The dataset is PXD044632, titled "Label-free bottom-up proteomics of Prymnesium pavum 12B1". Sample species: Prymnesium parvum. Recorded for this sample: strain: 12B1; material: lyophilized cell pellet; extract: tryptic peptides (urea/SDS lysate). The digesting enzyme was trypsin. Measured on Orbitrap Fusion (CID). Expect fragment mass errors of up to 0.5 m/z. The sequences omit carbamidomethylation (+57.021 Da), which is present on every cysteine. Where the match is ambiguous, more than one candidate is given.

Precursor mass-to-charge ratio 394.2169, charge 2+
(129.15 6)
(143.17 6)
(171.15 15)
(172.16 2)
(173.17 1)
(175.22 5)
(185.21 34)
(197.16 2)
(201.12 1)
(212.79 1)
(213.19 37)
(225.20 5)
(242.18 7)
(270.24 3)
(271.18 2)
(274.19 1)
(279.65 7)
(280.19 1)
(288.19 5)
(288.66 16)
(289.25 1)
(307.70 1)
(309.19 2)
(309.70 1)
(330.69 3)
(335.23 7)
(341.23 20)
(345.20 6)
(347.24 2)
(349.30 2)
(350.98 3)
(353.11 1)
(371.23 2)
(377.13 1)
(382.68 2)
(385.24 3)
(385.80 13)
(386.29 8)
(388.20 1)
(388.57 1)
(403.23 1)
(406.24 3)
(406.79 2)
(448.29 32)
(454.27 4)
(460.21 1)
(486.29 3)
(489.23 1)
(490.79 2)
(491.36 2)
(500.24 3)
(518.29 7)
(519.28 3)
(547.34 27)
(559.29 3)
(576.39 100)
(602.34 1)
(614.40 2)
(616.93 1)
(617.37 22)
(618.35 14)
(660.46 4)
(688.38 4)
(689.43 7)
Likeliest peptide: VAVDDLR - 99%
Molecular formula: C33H58N10O12 | Theoretical neutral mass: 786.4236 Da | Error: -5.5 ppm | Intensity explained: 15% | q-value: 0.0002 | Order taken from the database: none
Annotated peaks: 143.17 (a2); 171.15 (b2); 175.22 (y1); 242.18 (a3); 288.19 (y2); 309.19 (y5^2+); 518.29 (y4); 617.37 (y5); 688.38 (y6)